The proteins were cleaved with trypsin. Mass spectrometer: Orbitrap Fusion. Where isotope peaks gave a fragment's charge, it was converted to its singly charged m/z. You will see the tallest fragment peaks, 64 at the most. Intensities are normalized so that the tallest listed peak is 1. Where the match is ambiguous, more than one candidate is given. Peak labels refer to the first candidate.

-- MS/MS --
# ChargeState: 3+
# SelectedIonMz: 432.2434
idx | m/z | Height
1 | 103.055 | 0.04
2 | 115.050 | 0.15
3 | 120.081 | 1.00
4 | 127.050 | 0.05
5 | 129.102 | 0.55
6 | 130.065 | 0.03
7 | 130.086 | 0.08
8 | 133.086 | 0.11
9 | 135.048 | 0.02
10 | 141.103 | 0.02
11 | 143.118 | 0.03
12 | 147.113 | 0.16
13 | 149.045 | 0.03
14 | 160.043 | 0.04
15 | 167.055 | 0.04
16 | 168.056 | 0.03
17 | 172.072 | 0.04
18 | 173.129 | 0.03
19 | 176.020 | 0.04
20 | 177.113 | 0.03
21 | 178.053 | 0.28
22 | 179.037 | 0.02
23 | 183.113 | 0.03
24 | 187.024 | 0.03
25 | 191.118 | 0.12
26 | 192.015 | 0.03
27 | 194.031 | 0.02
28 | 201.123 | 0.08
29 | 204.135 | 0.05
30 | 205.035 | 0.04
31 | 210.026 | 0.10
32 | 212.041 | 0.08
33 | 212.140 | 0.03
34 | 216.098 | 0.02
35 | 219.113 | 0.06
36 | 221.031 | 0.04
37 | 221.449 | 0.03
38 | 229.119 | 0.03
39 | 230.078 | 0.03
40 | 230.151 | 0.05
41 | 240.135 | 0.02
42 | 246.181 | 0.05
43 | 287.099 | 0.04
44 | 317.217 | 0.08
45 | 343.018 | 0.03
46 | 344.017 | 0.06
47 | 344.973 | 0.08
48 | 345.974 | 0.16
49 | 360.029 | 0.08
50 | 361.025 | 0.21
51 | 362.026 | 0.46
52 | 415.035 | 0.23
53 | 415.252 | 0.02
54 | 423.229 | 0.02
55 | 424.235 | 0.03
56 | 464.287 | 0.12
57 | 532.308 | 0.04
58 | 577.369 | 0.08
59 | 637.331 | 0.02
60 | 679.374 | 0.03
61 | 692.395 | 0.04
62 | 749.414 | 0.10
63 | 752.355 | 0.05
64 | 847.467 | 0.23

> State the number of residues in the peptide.
12 residues in total.

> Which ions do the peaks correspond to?
y1 +K = 147.113, y2 +G = 204.135, y3 +L = 317.217, y5 +TN = 532.308, y6 +F = 679.374, y8 +PA = 847.467, y8^2+ = 424.235, b2 +FA = 219.113, y1-H2O = 129.102, y1-NH3 = 130.086, a2 = 191.118, imm F = 120.081

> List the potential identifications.
1. FATKPAFTNLGK, 0.99

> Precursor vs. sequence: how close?
Error +0.2 ppm vs. calculated m/z 432.2433.

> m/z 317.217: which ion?
The identity of the m/z 317.217 peak is y3: the last 3 residues (LGK), charge 1+.